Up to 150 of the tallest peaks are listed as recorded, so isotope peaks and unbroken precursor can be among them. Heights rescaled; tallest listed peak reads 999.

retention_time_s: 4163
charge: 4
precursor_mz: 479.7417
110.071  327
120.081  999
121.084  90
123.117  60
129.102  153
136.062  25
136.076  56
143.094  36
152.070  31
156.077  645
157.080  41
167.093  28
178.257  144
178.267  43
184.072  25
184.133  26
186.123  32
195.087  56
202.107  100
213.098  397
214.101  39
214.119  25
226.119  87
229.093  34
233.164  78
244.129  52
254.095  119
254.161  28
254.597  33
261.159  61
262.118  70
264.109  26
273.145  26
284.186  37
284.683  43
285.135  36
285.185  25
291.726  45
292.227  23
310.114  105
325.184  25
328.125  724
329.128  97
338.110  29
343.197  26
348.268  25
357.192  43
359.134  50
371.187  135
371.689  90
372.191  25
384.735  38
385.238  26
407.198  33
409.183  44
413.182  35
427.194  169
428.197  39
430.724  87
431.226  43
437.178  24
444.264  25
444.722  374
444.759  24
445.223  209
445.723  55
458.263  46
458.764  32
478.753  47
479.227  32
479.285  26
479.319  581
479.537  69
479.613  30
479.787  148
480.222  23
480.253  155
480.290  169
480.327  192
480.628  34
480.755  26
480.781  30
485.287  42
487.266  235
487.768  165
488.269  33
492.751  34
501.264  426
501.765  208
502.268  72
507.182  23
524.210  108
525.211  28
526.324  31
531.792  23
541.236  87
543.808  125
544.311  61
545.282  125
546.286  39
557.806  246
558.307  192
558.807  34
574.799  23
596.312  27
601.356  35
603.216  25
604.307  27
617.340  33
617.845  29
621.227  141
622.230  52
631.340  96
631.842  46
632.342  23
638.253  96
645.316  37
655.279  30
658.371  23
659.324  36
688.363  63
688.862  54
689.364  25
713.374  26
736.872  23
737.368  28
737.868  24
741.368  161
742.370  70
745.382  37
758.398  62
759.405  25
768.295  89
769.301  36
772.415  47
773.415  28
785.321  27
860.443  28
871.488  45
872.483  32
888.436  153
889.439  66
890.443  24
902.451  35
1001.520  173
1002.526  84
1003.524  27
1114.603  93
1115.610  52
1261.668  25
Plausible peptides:
1. DKVNFHFILFNNVDGH, 98%
Mods: none
Theoretical neutral mass: 1914.9377 Da
Precursor error: +0.0 ppm
Matched intensity: 62%
Bond coverage: 13 of 15
Protein: Ubiquitin carboxyl-terminal hydrolase isozyme L1 (UCHL1, P09936)
Species: Homo sapiens
Observed mass: 1914.938 Da
Ion assignments:
immonium F 120.081
y3 328.125
y1 156.077
b8++ 501.264
y2 213.098
b7++ 444.722
immonium H 110.071
b9++ 557.806
b7++ isotope 445.223
b8++ isotope 501.765
b9++ isotope 558.307
b8 1001.520
y4 427.194
b6 741.368
b7 888.436
b6++ 371.187
y5-NH3 524.210
y3-H2O 310.114
y3 isotope 329.128
b10++ 631.340
y6-NH3 638.253
b9 1114.603
b6++ isotope 371.689
immonium F isotope 121.084
b2-H2O 226.119
y5 541.236
b8 isotope 1002.526
FI-CO internal 233.164
b8++ 2nd isotope 502.268
b6 isotope 742.370
y5-H2O++ 262.118
b7 isotope 889.439
b11++ 688.363
FI internal 261.159
y2-H2O 195.087
b7++ 2nd isotope 445.723
b11++ isotope 688.862
b2 244.129
b9 isotope 1115.610
b10++ isotope 631.842
y4-H2O 409.183
y1 isotope 157.080
y2 isotope 214.101
y4 isotope 428.197
b12++ 745.382
FH internal 285.135
b8-NH3++ 492.751
NN internal 229.093
b9++ 2nd isotope 558.807
VN-CO internal 186.123
y6 655.279
b12-NH3++ isotope 737.368
y5-NH3 isotope 525.211
a7 860.443
y7-NH3 785.321
b5 604.307
b8 2nd isotope 1003.524
a6 713.374
b3 343.197
VN internal 214.119
b10 1261.668
b6++ 2nd isotope 372.191
b3-H2O 325.184
b11++ 2nd isotope 689.364
b7 2nd isotope 890.443
b12-NH3++ 2nd isotope 737.868
b10++ 2nd isotope 632.342
b12-NH3++ 736.872

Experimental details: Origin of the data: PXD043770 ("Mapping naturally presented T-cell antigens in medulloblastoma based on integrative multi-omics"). The sample analysed here came from Homo sapiens. Sample conditions: material: brain tumor tissue; clinical group: medulloblastoma; extract: HLA class II immunoprecipitation (Tü39 and L243). Sample preparation did not include digestion with a protease. Acquired on Orbitrap Fusion Lumos with HCD.